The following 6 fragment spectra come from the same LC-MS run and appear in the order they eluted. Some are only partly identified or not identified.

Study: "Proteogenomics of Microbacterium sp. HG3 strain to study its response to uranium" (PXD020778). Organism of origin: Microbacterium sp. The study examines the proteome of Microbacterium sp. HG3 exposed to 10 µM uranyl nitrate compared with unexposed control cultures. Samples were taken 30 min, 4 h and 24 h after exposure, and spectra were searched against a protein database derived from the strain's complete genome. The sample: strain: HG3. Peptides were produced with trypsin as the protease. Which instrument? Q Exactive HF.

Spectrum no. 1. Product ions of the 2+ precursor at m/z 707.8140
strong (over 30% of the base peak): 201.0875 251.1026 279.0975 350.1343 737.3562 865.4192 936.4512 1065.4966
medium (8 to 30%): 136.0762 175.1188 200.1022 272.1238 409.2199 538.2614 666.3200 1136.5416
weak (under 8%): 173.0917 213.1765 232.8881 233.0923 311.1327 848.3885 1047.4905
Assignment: DYAEAQAQESFR, probability 0.99
Theoretical neutral mass: 1413.6161 Da
Cleavages seen: 9 of 11
Neutral mass: 1413.613 Da
Stretches of unproven order: D1-Y2, S10-F11
Fragment annotation:
Y immonium 136.0762
internal AE-CO 173.0917
y1 175.1188
internal AQ 200.1022
internal AE 201.0875
a2 251.1026
internal AEA 272.1238
b2 279.0975
b3 350.1343
y3 409.2199
y4 538.2614
y5 666.3200
y6 737.3562
y7-NH3 848.3885
y7 865.4192
y8 936.4512
y9-H2O 1047.4905
y9 1065.4966
y10 1136.5416

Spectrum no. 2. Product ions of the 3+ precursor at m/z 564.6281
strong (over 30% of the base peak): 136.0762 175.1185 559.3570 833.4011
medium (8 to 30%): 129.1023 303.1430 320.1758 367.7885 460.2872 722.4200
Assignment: YRPAVMDHYVTLAR, probability 0.90
Theoretical neutral mass: 1690.8613 Da
Cleavages seen: 6 of 13
Neutral mass: 1690.862 Da
Stretches of unproven order: Y1-R2, P3-D7, T11-A13
Fragment annotation:
Y immonium 136.0762
y1 175.1185
b2-NH3 303.1430
b2 320.1758
y4 460.2872
y5 559.3570
y6 722.4200
b7 833.4011

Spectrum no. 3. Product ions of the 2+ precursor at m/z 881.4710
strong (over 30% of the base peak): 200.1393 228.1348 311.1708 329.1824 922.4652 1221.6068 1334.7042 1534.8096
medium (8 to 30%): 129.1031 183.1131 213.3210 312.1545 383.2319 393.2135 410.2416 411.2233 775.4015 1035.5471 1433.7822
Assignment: QVTVLGEIFGKQDEAK, probability 0.90
Theoretical neutral mass: 1760.9309 Da
Cleavages seen: 7 of 15
Neutral mass: 1760.927 Da
Stretches of unproven order: Q1-V2, G6-E7, G10-K16
Fragment annotation:
y1-H2O 129.1031
a2 200.1393
b2 228.1348
b3-H2O 311.1708
b3-NH3 312.1545
b3 329.1824
b4-H2O 410.2416
b4-NH3 411.2233
y7 775.4015
y8 922.4652
y9 1035.5471
y11 1221.6068
y12 1334.7042
y13 1433.7822
y14 1534.8096

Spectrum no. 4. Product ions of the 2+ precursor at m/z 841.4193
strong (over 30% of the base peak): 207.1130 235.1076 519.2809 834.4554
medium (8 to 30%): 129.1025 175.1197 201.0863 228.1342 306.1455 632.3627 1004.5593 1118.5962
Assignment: SFAEENGLTTIGDLSK, probability 0.90
Theoretical neutral mass: 1680.8206 Da
Cleavages seen: 7 of 15
Neutral mass: 1680.824 Da
Stretches of unproven order: S1-F2, G7-L8, G12-K16
Fragment annotation:
y1-H2O 129.1025
internal AE 201.0863
a2 207.1130
b2 235.1076
b3 306.1455
y5 519.2809
y6 632.3627
y8 834.4554
y10 1004.5593
y11 1118.5962

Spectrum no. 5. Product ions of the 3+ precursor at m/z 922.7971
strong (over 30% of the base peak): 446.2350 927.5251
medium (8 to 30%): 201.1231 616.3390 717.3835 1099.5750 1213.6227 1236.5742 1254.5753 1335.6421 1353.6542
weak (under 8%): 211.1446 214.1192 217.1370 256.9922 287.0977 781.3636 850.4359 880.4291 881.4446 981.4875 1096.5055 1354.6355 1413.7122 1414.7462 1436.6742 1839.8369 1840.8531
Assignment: MLNGLHDVTDGTVTVNGDPITGIPSSR, probability 0.90
Theoretical neutral mass: 2765.3654 Da
Cleavages seen: 12 of 26
Neutral mass: 2765.369 Da
Stretches of unproven order: M1-D7, G11-T12, T14-V15, G17-D18, P19-I20, G22-I23, P24-R27
Fragment annotation:
internal VT 201.1231
internal PI 211.1446
internal VN 214.1192
a2 217.1370
internal NGD 287.0977
y4 446.2350
y6 616.3390
y7 717.3835
b7 781.3636
b8 880.4291
y9 927.5251
b9 981.4875
b10 1096.5055
y11 1099.5750
y12 1213.6227
b12-H2O 1236.5742
b12 1254.5753
b13-H2O 1335.6421
b13 1353.6542
y14 1413.7122
b14-H2O 1436.6742
b18 1839.8369
b18 13C 1840.8531

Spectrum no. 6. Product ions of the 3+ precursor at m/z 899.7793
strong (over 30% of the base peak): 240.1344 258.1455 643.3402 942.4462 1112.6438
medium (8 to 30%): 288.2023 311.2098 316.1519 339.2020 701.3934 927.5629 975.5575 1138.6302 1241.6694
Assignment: GVTVDVDALEDVASRLDPSDPEELR, probability 0.60; or anything else, probability 0.40
Neutral mass: 2696.316 Da
Fragment annotation:
b3-H2O 240.1344
b3 258.1455
y2 288.2023
internal TVD 316.1519
b4-H2O 339.2020
y5 643.3402
y8 942.4462